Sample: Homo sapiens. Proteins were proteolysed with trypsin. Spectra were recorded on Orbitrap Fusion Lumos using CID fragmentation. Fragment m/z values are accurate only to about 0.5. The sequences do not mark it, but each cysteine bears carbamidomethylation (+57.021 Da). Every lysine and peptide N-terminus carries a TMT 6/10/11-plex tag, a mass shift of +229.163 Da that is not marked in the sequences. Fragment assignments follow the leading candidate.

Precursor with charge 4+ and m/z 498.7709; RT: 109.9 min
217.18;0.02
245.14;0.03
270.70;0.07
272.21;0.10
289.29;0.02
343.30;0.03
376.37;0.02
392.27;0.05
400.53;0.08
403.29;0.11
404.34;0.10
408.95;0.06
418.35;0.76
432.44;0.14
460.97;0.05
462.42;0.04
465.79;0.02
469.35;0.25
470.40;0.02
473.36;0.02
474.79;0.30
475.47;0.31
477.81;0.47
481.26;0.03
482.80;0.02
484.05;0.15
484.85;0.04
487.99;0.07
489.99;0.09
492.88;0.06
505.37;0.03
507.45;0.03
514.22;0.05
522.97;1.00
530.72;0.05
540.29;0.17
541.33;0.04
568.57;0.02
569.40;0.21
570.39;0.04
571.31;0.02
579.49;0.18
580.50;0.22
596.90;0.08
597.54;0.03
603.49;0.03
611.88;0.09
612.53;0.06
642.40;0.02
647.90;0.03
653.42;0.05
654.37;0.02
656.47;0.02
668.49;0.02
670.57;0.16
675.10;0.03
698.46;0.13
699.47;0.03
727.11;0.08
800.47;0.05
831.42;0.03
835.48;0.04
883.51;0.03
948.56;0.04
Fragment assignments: {"289.29": "y2", "403.29": "y3", "540.29": "y4", "653.42": "y5", "800.47": "y6", "522.97": "y8(2+)", "579.49": "y9(2+)", "647.90": "y10(2+)", "432.44": "y10(3+)", "343.30": "b1", "569.40": "b3", "698.46": "b4", "835.48": "b5", "418.35": "b5(2+)", "948.56": "b6", "596.90": "b8(2+)", "670.57": "b9(2+)", "727.11": "b10(2+)", "272.21": "y2-NH3", "570.39": "b3 iso1", "654.37": "y5 iso1", "699.47": "b4 iso1"}
Sequence: LPEEHIPFFLHNNR
Match confidence: 0.99
Elemental formula: C90[13C]4H139N24[15N]O23 | Theoretical neutral mass: 1991.0580 Da | Matched intensity: 52% | Bond coverage: 10 of 13 | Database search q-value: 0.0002 | Protein match: EGF domain-specific O-linked N-acetylglucosamine transferase (EOGT, Q5NDL2) | Protein positions: 42-55 | Taxon: Homo sapiens | Measured neutral mass: 1991.054 Da